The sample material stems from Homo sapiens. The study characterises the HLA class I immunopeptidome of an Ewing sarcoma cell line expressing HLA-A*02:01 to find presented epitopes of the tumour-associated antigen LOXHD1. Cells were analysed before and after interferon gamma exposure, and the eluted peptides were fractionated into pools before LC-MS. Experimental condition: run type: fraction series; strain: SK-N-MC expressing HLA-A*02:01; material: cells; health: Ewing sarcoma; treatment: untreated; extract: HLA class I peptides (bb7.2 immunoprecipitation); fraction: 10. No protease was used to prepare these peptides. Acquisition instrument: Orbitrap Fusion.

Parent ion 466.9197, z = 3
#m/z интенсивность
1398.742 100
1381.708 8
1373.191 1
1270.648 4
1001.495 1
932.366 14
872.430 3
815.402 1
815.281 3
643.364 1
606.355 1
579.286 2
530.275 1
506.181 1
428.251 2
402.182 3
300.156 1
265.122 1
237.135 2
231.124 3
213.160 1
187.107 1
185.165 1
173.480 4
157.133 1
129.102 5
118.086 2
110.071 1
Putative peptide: KLADVGGDLKHVM[+15.9949]
Reliability: 90%
Could also be: -
Molecular formula: C60H103N17O19S; Precursor error: +2.6 ppm; Bond coverage: 9 of 12; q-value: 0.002; Measured neutral mass: 1397.737 Da
Annotated peaks:
| m/z | ion |
|---|---|
| 265.122 | y2 |
| 402.182 | y3 |
| 530.275 | y4 |
| 643.364 | y5 |
| 815.402 | y7 |
| 872.430 | y8 |
| 579.286 | y11++ |
| 1270.648 | y12 |
| 428.251 | b4 |
| 1398.742 | precursor |
| 110.071 | H immonium |